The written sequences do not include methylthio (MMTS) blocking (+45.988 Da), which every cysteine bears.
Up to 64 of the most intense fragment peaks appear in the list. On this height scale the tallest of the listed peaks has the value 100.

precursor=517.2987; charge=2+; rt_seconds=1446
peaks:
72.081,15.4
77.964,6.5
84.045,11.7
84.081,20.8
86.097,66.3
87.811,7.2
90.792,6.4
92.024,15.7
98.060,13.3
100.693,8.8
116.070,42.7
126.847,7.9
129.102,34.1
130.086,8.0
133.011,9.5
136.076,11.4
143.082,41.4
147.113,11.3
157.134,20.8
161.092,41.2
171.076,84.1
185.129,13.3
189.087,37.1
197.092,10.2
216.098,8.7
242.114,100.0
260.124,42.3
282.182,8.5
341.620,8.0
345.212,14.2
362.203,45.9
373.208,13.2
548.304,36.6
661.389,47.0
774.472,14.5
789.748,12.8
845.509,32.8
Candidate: STALLSVSQK (99%)
PTMs: none
Elemental formula: C44H80N12O16
Theoretical neutral mass: 1032.5815 Da
Explained intensity: 77%
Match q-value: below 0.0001
Peak identities: 242.11: b3-H2O+; 171.08: b2-H2O+; 86.10: Imm-L/I; 661.39: y6+; 362.20: y3+; 260.12: b3+; 161.09: a2+; 189.09: b2+; 548.30: y5+; 129.10: y1-H2O+; 845.51: y8+; 84.08: Imm-K-NH3; 157.13: AL-CO internal; 72.08: Imm-V; 774.47: y7+; 345.21: a4+; 185.13: AL internal; 373.21: b4+; 84.05: Imm-Q-NH3; 147.11: y1+; 216.10: SQ internal; 130.09: y1-NH3+

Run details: Proteolysis was carried out with trypsin. MS used: Q Exactive.